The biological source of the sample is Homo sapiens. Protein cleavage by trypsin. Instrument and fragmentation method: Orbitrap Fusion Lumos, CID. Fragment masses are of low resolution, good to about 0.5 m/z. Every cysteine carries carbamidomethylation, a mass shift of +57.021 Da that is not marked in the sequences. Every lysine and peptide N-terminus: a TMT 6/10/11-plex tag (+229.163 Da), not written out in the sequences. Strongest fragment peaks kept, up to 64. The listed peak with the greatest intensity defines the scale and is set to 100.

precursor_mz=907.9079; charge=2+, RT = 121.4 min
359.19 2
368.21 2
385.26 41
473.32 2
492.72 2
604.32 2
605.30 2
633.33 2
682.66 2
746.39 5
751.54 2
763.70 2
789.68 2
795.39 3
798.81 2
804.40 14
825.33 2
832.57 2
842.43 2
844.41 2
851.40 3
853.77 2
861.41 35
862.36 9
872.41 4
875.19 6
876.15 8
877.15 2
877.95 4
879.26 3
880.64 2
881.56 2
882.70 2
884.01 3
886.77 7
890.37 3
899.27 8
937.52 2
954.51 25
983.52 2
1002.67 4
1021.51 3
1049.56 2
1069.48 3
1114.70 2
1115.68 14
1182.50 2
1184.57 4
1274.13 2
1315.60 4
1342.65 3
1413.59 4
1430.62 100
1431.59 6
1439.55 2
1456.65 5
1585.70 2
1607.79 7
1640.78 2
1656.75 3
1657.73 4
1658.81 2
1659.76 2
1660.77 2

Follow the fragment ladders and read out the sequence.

Neutral precursor mass: 1813.801 Da, from m/z 907.9079 at charge 2+.

The y series is read from the C-terminus and starts from water plus a proton (19.018):
y? 385.26: +366.24 = an unassigned stretch
y? 954.51: +569.25 = an unassigned stretch
y? 1069.48: +114.97 = D
y? 1182.50: +113.02 = L/I
y? 1342.65: +160.15 = C(+57.02)
y? 1456.65: +114.00 = N
Last y -> MH+ (whole peptide): 358.16 = E with the terminal +229.16

b-ion ladder, read starting at the N-terminus, from a single proton (1.007):
b1 359.19: +358.18 = E with the terminal +229.16
b2 473.32: +114.13 = N
b3 633.33: +160.01 = C(+57.02)
b4 746.39: +113.06 = L/I
b5 861.41: +115.02 = D
b6 1021.51: +160.10 = C(+57.02)
b7 1184.57: +163.06 = Y
b8 1315.60: +131.03 = M
b9 1430.62: +115.02 = D
b11 1640.78: +210.16 = a gap consistent with L/I + P
Beyond the last b ion, up to the whole peptide (MH+, less water): 156.02 = R

These singly charged ions give only part of the sequence: ENCLDCYMD{210.16}R. Any L could be I.

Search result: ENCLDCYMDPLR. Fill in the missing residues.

Gap 210.16 -> PL (210.137)
Its calculated mass is 1813.800 Da, and the precursor gives 1813.801.

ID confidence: 0.99
Explained peaks: 359.19 -> b1, 368.21 -> y3-NH3, 385.26 -> y3, 473.32 -> b2, 633.33 -> b3, 746.39 -> b4, 844.41 -> b5-NH3, 861.41 -> b5, 862.36 -> b5 isotope, 937.52 -> y7-NH3, 954.51 -> y7, 1021.51 -> b6, 1069.48 -> y8, 1182.50 -> y9, 1184.57 -> b7, 1315.60 -> b8, 1342.65 -> y10, 1413.59 -> b9-NH3, 1430.62 -> b9, 1431.59 -> b9 isotope, 1439.55 -> y11-NH3, 1456.65 -> y11, 1640.78 -> b11